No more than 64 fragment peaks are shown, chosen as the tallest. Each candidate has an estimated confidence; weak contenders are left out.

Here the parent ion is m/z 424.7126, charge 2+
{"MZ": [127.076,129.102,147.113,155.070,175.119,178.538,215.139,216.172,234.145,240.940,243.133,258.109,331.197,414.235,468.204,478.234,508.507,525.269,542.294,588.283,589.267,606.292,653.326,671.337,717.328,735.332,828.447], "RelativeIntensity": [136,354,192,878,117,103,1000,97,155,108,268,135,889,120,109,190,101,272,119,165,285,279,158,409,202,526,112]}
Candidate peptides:
1) LEQM[Oxidation]PSK - very strong
Modified residues: oxidation on M4; Mass error: -0.4 ppm; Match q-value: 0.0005; Protein's organism: Homo sapiens; Neutral mass: 847.411 Da; Residues whose order the peaks leave open: none
Ion assignments: y1 147.113 | y2 234.145 | y3 331.197 | y4 478.234 | y5 606.292 | y6 735.332 | b2 243.133 | y1-H2O 129.102 | y4-CH4SO 414.235 | y5-CH4SO 542.294 | y5-H2O 588.283 | y5-NH3 589.267 | y6-CH4SO 671.337 | y6-H2O 717.328 | a2 215.139 | internal EQ 258.109

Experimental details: The material is from Homo sapiens. Sample details: strain: MDA-MB-231; material: cell lysate; extract: RNA pull-down with biotinylated antisense probe, on-bead tryptic digest. Cleaved with trypsin. The mass spectrometer used was Orbitrap Exploris 480, with HCD as the fragmentation method.